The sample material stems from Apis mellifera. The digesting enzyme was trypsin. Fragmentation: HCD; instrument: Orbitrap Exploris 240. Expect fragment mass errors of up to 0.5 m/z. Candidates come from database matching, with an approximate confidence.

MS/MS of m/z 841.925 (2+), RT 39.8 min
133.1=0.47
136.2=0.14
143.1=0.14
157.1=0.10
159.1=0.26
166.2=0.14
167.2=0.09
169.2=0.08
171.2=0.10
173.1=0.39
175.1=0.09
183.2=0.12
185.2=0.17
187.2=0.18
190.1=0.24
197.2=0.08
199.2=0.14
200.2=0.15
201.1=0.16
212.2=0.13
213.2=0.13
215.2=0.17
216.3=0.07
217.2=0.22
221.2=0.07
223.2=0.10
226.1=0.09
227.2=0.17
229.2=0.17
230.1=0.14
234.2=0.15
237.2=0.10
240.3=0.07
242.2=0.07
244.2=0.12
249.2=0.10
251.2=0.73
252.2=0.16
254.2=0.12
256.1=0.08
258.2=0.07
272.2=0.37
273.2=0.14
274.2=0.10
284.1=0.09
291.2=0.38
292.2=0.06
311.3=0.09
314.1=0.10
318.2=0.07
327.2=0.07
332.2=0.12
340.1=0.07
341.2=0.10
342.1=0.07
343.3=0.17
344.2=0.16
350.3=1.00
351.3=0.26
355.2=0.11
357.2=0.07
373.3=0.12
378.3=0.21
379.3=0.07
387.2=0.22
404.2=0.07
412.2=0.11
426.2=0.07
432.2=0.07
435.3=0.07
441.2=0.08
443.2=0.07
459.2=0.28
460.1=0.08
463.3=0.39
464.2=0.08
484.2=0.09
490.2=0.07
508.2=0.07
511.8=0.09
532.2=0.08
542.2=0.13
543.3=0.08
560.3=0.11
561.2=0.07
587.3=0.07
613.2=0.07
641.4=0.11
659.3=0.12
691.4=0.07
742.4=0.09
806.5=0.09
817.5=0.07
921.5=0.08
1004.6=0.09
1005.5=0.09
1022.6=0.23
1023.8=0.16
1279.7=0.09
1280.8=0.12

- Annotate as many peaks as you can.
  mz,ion
133.1,y1 +N
190.1,y2 +G
291.2,y3 +T
404.2,y4 +L
251.2,b2 +IH
350.3,b3 +V
463.3,b4 +L
560.3,b5 +P
691.4,b6 +M
806.5,b7 +D
921.5,b8 +D
1022.6,b9 +T
1279.7,b12 +VTG
173.1,y2-NH3
443.2,y5-H2O
332.2,b3-H2O
1004.6,b9-H2O
223.2,a2
435.3,a4
351.3,b3 isotope
464.2,b4 isotope
1023.8,b9 isotope

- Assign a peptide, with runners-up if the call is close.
  IHVLPMDDTVTGLTGN, probability 0.99

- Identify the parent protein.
  vesicle-fusing ATPase (409377, A0A7M7GVC8), residues 111 to 126.

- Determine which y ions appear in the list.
  y1, y2, y3 and y4.